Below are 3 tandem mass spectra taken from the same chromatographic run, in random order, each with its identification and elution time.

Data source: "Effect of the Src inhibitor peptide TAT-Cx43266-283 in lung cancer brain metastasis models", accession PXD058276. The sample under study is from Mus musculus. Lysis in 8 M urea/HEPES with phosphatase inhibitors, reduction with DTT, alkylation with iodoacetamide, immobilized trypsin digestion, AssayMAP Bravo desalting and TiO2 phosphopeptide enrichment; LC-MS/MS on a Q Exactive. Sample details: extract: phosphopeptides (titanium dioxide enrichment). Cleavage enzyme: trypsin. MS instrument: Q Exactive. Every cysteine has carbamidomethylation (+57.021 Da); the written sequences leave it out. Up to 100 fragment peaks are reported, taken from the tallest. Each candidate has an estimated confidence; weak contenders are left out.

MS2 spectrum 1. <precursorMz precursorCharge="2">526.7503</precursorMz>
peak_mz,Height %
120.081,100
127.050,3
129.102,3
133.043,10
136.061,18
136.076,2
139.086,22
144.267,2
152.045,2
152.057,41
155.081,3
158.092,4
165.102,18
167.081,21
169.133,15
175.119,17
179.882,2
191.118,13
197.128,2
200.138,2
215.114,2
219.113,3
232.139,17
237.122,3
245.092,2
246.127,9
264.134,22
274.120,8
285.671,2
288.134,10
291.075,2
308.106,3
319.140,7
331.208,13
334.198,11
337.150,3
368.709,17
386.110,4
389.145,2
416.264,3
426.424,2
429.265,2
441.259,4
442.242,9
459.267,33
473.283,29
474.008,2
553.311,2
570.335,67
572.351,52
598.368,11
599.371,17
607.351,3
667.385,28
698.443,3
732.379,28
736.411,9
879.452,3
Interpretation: FAS(+79.97)PPGLQR
Match probability: 99%
Identified fragments: immonium F = 120.081; internal-PG = 155.081; y1-NH3 = 158.092; y1 = 175.119; a2 = 191.118; b2 = 219.113; y5++ = 285.671; b3-H3PO4 = 288.134; y6++ = 334.198; y7-H3PO4++ = 368.709; b3 = 386.110; y3 = 416.264; y4 = 473.283; y5-NH3 = 553.311; y5 = 570.335; y6 = 667.385; y7-H3PO4 = 736.411
tR = 45.6 min

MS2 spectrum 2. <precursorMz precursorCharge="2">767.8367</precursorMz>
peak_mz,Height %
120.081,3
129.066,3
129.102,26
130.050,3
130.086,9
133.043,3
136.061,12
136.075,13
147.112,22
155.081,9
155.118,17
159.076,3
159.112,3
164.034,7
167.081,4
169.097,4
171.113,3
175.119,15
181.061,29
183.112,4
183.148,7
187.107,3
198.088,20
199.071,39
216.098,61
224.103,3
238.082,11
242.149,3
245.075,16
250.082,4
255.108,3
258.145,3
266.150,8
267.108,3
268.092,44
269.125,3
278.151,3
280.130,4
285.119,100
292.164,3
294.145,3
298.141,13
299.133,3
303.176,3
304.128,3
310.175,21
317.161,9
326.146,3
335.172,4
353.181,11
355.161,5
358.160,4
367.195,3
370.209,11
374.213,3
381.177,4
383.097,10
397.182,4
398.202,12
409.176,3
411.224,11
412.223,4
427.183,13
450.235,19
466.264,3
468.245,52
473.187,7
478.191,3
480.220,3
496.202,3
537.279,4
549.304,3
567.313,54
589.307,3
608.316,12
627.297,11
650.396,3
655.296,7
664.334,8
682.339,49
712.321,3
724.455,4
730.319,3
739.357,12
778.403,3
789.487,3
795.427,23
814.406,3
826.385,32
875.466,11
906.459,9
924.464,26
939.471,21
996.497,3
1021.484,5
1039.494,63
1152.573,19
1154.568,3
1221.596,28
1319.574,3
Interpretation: SQS(+79.97)IDEIDVGTYK
Match probability: 99%
Identified fragments: y1-H2O = 129.102; y1-NH3 = 130.086; immonium Y = 136.075; y1 = 147.112; internal-GT = 159.076; b2-H2O = 198.088; b2-NH3 = 199.071; b2 = 216.098; internal-DE = 245.075; internal-VGT = 258.145; b3-H3PO4 = 285.119; y2-H2O = 292.164; y2 = 310.175; internal-IDE = 358.160; b3 = 383.097; b4-H3PO4 = 398.202; y3 = 411.224; y4-H2O = 450.235; y4 = 468.245; internal-DEID = 473.187; y5-H2O = 549.304; y5 = 567.313; y6-H2O = 664.334; y6 = 682.339; y7-NH3 = 778.403; y7 = 795.427; y8-H2O = 906.459; y8 = 924.464; y9-H2O = 1021.484; y9 = 1039.494; y10 = 1152.573; y11-H3PO4 = 1221.596; y11 = 1319.574
tR = 51.2 min

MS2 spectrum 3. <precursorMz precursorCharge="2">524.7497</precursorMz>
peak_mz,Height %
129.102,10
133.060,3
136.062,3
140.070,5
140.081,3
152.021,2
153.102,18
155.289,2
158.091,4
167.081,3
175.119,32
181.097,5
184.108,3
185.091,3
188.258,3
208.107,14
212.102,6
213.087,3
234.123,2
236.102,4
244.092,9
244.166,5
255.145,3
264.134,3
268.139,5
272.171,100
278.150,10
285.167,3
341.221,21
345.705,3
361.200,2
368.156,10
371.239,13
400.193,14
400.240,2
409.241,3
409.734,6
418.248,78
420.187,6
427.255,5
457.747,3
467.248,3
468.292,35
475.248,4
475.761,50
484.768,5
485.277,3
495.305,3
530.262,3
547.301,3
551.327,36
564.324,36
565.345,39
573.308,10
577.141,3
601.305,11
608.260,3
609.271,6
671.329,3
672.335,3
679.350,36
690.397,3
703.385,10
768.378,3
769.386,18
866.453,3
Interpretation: DQRPLS(+79.97)PR
Match probability: 98%
Identified fragments: y1-NH3 = 158.091; y1 = 175.119; b2 = 244.092; y2-NH3 = 255.145; y2 = 272.171; internal-QR = 285.167; b3 = 400.193; y7-H3PO4++ = 418.248; precursor-H3PO4++ = 475.761; internal-QRPL = 495.305; y5-H3PO4 = 551.327; b6-H3PO4 = 679.350
tR = 26.6 min